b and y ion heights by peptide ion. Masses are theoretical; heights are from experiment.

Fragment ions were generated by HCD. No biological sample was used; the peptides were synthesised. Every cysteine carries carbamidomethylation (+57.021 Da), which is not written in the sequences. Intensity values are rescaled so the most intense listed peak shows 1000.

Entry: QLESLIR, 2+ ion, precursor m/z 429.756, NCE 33
- [175.119,606] y1+
- [242.150,39] b2+
- [288.203,313] y2+
- [371.193,14] b3+
- [401.287,191] y3+
- [488.319,778] y4+
- [617.362,1000] y5+
- [730.446,175] y6+

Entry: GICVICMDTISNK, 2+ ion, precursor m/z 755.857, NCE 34
- [147.113,202] y1+
- [171.113,207] b2+
- [261.156,153] y2+
- [331.143,967] b3+
- [348.188,600] y3+
- [430.212,250] b4+
- [461.272,170] y4+
- [543.296,39] b5+
- [562.320,299] y5+
- [677.346,187] y6+
- [808.387,308] y7+
- [968.418,797] y8+
- [1081.502,1000] y9+
- [1180.570,235] y10+
- [1340.601,100] y11+

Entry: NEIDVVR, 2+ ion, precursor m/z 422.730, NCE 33
- [175.119,1000] y1+
- [244.093,258] b2+
- [274.187,161] y2+
- [373.256,63] y3+
- [488.283,168] y4+
- [601.367,812] y5+
- [730.409,284] y6+

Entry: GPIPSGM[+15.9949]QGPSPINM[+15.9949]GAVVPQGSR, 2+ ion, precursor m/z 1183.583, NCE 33
- [155.081,98] b2+
- [175.119,54] y1+
- [262.151,13] y2+
- [268.166,26] b3+
- [319.172,68] y3+
- [447.231,21] y4+
- [544.284,1000] y5+
- [643.352,217] y6+
- [656.307,21] b7+
- [742.421,72] y7+
- [784.366,23] b8+
- [813.458,28] y8+
- [870.479,101] y9+
- [1001.478,13] y20++
- [1017.515,34] y10+
- [1025.472,15] b11+
- [1050.004,68] y21++
- [1131.557,68] y11+
- [1235.609,12] b13+
- [1244.642,14] y12+
- [1341.694,83] y13+
- [1428.726,18] y14+
- [1525.779,54] y15+
- [1582.801,46] y16+

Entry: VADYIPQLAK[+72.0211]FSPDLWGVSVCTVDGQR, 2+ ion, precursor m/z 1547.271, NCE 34
- [171.113,104] b2+
- [175.119,159] y1+
- [286.140,625] b3+
- [360.199,1000] y3+
- [449.203,328] b4+
- [475.226,189] y4+
- [562.287,65] b5+
- [675.342,117] y6+

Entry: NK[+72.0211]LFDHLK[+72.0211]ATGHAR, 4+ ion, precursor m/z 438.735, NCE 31
- [175.119,587] y1+
- [181.100,46] y5+++
- [192.111,404] y3++
- [220.622,156] y4++
- [246.156,415] y2+
- [271.146,315] y5++
- [306.664,69] y6++
- [309.179,79] y8+++
- [315.166,1000] b2+
- [354.865,273] y9+++
- [383.215,326] y3+
- [393.207,534] y10+++
- [406.722,351] y7++
- [414.206,89] b6++
- [428.250,134] b3+
- [440.236,641] y4+
- [442.230,655] y11+++
- [457.242,52] b11+++
- [463.264,386] y8++
- [479.925,404] y12+++
- [526.607,9] b13+++
- [531.794,383] y9++
- [541.284,460] y5+
- [546.630,92] y13+++
- [575.319,203] b4+
- [589.307,420] y10++
- [612.321,671] y6+
- [662.841,883] y11++
- [685.359,75] b11++
- [719.383,74] y12++
- [812.437,420] y7+
- [819.442,6] y13++
- [925.521,265] y8+
- [1062.580,32] y9+

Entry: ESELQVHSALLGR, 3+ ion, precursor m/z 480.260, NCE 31
- [175.119,696] y1+
- [217.082,321] b2+
- [229.658,41] y4++
- [232.140,237] y2+
- [265.176,8] y5++
- [345.224,449] y3+
- [346.124,41] b3+
- [377.222,931] y7++
- [426.756,439] y8++
- [458.309,246] y4+
- [459.209,131] b4+
- [490.785,179] y9++
- [529.346,292] y5+
- [547.327,742] y10++
- [604.320,12] b11++
- [611.849,290] y11++
- [616.378,1000] y6+
- [655.365,355] y12++
- [686.336,8] b6+
- [753.437,688] y7+
- [852.505,199] y8+
- [980.564,12] y9+

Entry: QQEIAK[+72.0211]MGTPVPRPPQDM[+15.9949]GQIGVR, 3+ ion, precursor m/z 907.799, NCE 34
- [175.119,766] y1+
- [257.124,452] b2+
- [386.167,409] b3+
- [499.251,126] b4+
- [570.288,119] b5+
- [607.303,119] y11++
- [629.373,96] y6+
- [733.880,352] y13++
- [776.408,480] y7+
- [831.941,824] y15++
- [882.465,119] y16++
- [891.435,454] y8+
- [910.975,1000] y17++
- [976.496,694] y18++
- [1076.554,417] y19++
- [1112.072,587] y20++
- [1168.614,109] y21++
- [1213.599,219] y11+
- [1233.136,282] y22++